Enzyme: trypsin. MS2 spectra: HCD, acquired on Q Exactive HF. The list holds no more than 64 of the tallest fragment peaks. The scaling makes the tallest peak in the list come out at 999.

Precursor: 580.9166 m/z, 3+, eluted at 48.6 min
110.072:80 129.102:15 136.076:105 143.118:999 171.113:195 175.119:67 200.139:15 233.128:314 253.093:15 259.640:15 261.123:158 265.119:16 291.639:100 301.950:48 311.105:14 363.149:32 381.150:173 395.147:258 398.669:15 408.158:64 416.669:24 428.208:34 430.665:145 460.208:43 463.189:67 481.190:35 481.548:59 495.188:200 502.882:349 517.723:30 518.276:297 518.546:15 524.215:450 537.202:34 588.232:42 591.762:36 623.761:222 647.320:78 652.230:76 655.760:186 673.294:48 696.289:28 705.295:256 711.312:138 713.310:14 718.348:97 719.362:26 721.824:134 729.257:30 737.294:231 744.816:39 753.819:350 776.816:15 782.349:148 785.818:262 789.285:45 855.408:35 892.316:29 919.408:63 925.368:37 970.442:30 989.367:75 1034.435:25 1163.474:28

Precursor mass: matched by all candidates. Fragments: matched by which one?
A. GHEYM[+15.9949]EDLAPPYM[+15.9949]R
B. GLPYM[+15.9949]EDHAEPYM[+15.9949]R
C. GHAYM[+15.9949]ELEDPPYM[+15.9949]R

The answer is B.

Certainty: confident
Assigned peaks: 110.072 (imm H) | 136.076 (imm Y) | 143.118 (a2) | 171.113 (b2) | 175.119 (y1) | 259.640 (y4-CH4SO++) | 291.639 (y4++) | 408.158 (internal PYM[+15.9949]) | 428.208 (y7-CH4SO++) | 460.208 (y7++) | 517.723 (y8++) | 524.215 (y12+++) | 537.202 (internal PYM[+15.9949]E) | 623.761 (y10-CH4SO++) | 652.230 (internal PYM[+15.9949]ED) | 655.760 (y10++) | 705.295 (y11-CH4SO++) | 711.312 (y5) | 718.348 (y6-CH4SO) | 737.294 (y11++) | 753.819 (y12-CH4SO++) | 776.816 (y12-H2O++) | 782.349 (y6) | 785.818 (y12++) | 789.285 (internal PYM[+15.9949]EDH) | 855.408 (y7-CH4SO) | 919.408 (y7) | 970.442 (y8-CH4SO) | 1034.435 (y8) | 1163.474 (y9)